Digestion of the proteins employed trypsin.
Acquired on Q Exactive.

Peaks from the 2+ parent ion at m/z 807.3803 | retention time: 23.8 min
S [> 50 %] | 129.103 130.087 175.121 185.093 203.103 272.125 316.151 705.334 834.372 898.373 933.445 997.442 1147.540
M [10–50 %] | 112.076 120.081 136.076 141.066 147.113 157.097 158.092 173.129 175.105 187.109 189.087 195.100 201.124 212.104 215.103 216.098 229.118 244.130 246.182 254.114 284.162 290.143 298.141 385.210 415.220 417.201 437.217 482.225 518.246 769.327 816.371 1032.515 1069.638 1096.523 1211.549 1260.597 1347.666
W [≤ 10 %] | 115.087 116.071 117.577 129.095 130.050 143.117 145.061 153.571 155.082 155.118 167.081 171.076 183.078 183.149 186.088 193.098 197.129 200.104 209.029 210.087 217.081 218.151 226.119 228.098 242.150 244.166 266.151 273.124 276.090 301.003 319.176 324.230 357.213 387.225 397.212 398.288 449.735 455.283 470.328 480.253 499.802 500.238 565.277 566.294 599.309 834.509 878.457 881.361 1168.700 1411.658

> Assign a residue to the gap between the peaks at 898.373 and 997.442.
Here the gap is 99.069, a match for valine (V) with its residue mass of 99.068.

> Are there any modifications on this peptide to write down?
Yes, list oxidation on M10.

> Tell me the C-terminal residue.
R, arginine.

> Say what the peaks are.
175.121 y1 +R, 290.143 y2 +D, 437.217 y3 +F, 565.277 y4 +Q, 769.327 y6 +GM(+15.99), 898.373 y7 +E, 997.442 y8 +V, 1096.523 y9 +V, 1211.549 y10 +D, 1411.658 y12 +SL, 203.103 b2 +TT, 518.246 b5 +SLD, 158.092 y1-NH3, 273.124 y2-NH3, 705.334 y6-CH4SO, 834.372 y7-CH4SO, 881.361 y7-NH3, 933.445 y8-CH4SO, 1032.515 y9-CH4SO, 1147.540 y10-CH4SO, 1347.666 y12-CH4SO, 185.093 b2-H2O, 272.125 b3-H2O, 385.210 b4-H2O, 500.238 b5-H2O, 599.309 b6-H2O, 175.105 a2, 298.141 internal SLD-H2O, 316.151 internal SLD, 415.220 internal SLDV, 417.201 internal TSLD, 120.081 F immonium

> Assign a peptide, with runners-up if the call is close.
TTSLDVVEGM(+15.99)QFDR, 99%

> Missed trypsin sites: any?
Missed sites: 0.

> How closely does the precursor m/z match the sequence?
The calculated m/z equals 807.3774; accordingly, the error equals +3.6 ppm.